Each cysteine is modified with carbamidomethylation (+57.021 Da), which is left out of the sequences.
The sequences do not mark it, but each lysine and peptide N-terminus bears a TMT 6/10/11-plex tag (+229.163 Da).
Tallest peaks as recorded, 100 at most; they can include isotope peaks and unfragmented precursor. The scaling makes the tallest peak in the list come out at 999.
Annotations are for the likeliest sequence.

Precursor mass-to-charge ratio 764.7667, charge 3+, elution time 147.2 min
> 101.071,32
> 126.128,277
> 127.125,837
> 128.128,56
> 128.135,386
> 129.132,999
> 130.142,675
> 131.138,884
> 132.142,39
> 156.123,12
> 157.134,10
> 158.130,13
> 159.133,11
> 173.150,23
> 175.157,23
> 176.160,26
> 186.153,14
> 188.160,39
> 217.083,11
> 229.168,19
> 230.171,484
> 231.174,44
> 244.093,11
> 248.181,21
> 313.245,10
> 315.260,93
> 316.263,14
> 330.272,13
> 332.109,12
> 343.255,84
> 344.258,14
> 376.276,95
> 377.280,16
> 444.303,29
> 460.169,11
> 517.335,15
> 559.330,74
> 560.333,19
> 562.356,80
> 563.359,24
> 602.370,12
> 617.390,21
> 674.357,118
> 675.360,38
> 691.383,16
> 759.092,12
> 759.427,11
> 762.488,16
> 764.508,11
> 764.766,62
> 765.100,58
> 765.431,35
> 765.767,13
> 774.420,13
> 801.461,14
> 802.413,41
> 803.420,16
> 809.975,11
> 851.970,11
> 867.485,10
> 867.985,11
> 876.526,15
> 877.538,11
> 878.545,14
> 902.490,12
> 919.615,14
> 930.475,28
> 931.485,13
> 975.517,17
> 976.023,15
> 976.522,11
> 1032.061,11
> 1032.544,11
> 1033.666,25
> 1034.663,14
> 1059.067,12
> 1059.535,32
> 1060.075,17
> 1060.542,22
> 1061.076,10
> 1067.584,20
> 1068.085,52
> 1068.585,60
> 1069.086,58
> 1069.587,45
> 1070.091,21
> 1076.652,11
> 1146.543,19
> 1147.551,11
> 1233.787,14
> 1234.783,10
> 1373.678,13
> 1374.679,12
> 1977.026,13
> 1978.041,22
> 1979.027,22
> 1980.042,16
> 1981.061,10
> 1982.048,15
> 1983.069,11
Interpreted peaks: y(1) +K 376.276; y(2) +W 562.356; y(3) +K 919.615; y(4) +N 1033.666; y(4)^2 517.335; y(6)^2 +SL 617.390; y(9)^2 +QQE 809.975; y(10)^2 +D 867.485; y(12)^2 +TD 975.517; b(1) +I 343.255; b(2) +T 444.303; b(3) +D 559.330; b(4) +D 674.357; b(5) +Q 802.413; b(6) +Q 930.475; b(8) +ES 1146.543; b(10) +LN 1373.678; y(9)-NH3^2 801.461; a(1) 315.260; a(5) 774.420; parent-NH3^3 759.092; parent^3 764.766; int(TD) 217.083; int(DQ) 244.093; int(TDD) 332.109; int(TDDQ) 460.169; imm. Q 101.071; tag ion 230.171; tag reporter 126.128; tag reporter 127.125; tag reporter 128.128; tag reporter 128.135; tag reporter 129.132; tag reporter 130.142; tag reporter 131.138; tag reporter 13C 132.142; tag ion 13C 231.174; a(1) 13C 316.263; b(1) 13C 344.258; y(1) 13C 377.280; b(3) 13C 560.333; y(2) 13C 563.359; b(4) 13C 675.360; parent-NH3^3 13C 759.427; parent^3 13C 765.100; parent^3 13C2 765.431; parent^3 13C3 765.767; b(5) 13C 803.420; y(10)^2 13C 867.985; b(6) 13C 931.485; y(12)^2 13C 976.023; y(12)^2 13C2 976.522; y(4) 13C 1034.663; b(8) 13C 1147.551; b(10) 13C 1374.679
ID: ITDDQQESLNKWK, probability 0.99
Modifications: only the fixed ones
Elemental formula: C93[13C]12H169N22[15N]3O31
Calculated mass: 2291.2730 Da
Precursor error: +2.3 ppm
Matched intensity: 87%
Organism: Mus musculus
Residues the ladder does not order: none

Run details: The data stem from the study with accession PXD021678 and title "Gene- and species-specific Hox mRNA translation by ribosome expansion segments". This one is from Mus musculus. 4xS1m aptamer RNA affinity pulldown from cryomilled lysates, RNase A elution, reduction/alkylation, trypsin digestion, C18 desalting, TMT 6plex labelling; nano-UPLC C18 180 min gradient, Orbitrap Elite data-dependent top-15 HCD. Recorded for this sample: strain: C3H/10T1/2; material: cell lysate; extract: 4xS1m aptamer RNA pulldown, RNase A eluate. The sample was digested using trypsin. These are HCD spectra acquired on LTQ Orbitrap Elite.